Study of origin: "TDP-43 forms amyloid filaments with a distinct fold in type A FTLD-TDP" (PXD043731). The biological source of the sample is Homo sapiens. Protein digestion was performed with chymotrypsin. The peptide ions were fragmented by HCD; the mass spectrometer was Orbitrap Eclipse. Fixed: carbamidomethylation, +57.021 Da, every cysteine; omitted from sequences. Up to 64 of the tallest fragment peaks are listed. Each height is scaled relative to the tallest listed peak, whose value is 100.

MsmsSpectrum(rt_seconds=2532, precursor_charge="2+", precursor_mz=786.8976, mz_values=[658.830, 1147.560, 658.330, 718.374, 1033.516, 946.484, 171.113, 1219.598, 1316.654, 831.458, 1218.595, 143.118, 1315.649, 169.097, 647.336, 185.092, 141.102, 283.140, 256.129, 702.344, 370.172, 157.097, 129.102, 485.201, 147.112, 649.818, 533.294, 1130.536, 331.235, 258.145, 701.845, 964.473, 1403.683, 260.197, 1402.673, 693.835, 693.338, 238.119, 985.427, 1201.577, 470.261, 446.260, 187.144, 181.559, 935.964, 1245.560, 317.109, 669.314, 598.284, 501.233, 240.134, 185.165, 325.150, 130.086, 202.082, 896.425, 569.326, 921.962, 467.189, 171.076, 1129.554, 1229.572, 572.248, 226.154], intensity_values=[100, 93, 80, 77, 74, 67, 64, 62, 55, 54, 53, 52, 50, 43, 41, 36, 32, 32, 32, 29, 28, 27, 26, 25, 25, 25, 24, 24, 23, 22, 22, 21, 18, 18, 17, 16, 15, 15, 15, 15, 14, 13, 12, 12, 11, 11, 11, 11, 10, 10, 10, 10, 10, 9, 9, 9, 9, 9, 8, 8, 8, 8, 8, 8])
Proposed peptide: AVSPANSDLANSDALK
Assignment confidence: 99%
Modifications: none | Chemical formula: C65H109N19O26 | Theoretical neutral mass: 1571.7791 Da | Intensity explained: 89% | Cleavages seen: 14 of 15 | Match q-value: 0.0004 | Source protein: Dynamin-1 (DNM1, Q05193) | Location: 173-188 | Taxon: Homo sapiens | Precursor neutral mass: 1571.781 Da | Residues whose order the peaks leave open: A1-V2
What each peak is:
y1-H2O	129.102
y1-NH3	130.086
int(PA-CO)	141.102
a2	143.118
y1	147.112
int(SP-CO)	157.097
int(PA)	169.097
b2	171.113
int(SP)	185.092
int(NS)	202.082
int(SPA-H2O)	238.119
b3-H2O	240.134
int(SPA)	256.129
b3	258.145
y2	260.197
int(PAN)	283.140
int(NSD)	317.109
y3	331.235
int(SPAN)	370.172
y4	446.260
int(PANSD)	485.201
y5	533.294
int(PANSDL)	598.284
y6	647.336
y13-NH3++	649.818
y13++	658.330
y13++ M+1	658.830
y14-NH3++	693.338
y14-NH3++ M+1	693.835
y14++	701.845
y14++ M+1	702.344
y7	718.374
y8	831.458
y9	946.484
y10	1033.516
y11-H2O	1129.554
y11-NH3	1130.536
y11	1147.560
y12-NH3	1201.577
y12	1218.595
y12 M+1	1219.598
y13	1315.649
y13 M+1	1316.654
y14	1402.673
y14 M+1	1403.683